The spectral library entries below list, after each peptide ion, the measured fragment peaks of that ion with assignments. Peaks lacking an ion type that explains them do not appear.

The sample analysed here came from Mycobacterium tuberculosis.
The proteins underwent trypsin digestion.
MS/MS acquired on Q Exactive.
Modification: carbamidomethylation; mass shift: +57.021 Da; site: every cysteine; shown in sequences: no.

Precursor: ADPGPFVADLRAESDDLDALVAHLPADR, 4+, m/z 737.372
{110.0716, 292} "H immonium"
{120.0814, 876} "F immonium"
{127.0870, 135} "int. PG-CO"
{155.0813, 376} "int. PG"
{159.0757, 109} "a2"
{175.1181, 472} "y1"
{185.1285, 109} "int. AL"
{187.0724, 217} "b2"
{217.1341, 303} "int. PF-CO"
{219.1507, 472} "int. FV-CO"
{245.1300, 265} "int. PF"
{247.1447, 150} "int. FV"
{251.1504, 138} "int. HL"
{302.1515, 168} "int. GPF"
{322.1865, 97} "int. AHL"
{354.6917, 144} "y6^2"
{390.2156, 129} "y7^2"
{399.2062, 118} "int. PGPF"
{458.2405, 1000} "y4"
{531.8035, 102} "y10^2"
{571.3229, 507} "y5"
{684.3413, 261} "b7"
{690.8581, 154} "y26^4"
{691.3492, 125} "y6-NH3"
{693.0308, 161} "y19^3"
{693.3663, 322} "y19^3 13C"
{708.3832, 686} "y6"
{779.4212, 652} "y7"
{788.0661, 100} "y22^3"
{837.1016, 132} "y23^3"
{869.4453, 144} "y24^3"
{878.4961, 395} "y8"
{885.4329, 135} "b17^2"
{888.4445, 205} "y25^3"
{1026.5062, 102} "b20-NH3^2"
{1030.5476, 160} "y19-NH3^2"
ID confidence: almost certain, 99%

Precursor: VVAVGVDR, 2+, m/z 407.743
{143.1179, 142} "int. VA-CO"
{171.1127, 116} "int. VA"
{171.1486, 945} "a2"
{175.1204, 458} "y1"
{199.1447, 494} "b2"
{228.1355, 103} "int. AVG"
{270.1826, 296} "b3"
{446.2340, 371} "y4"
{545.2996, 319} "y5"
{616.3341, 1000} "y6"
{715.4165, 113} "y7"
ID confidence: almost certain, 99%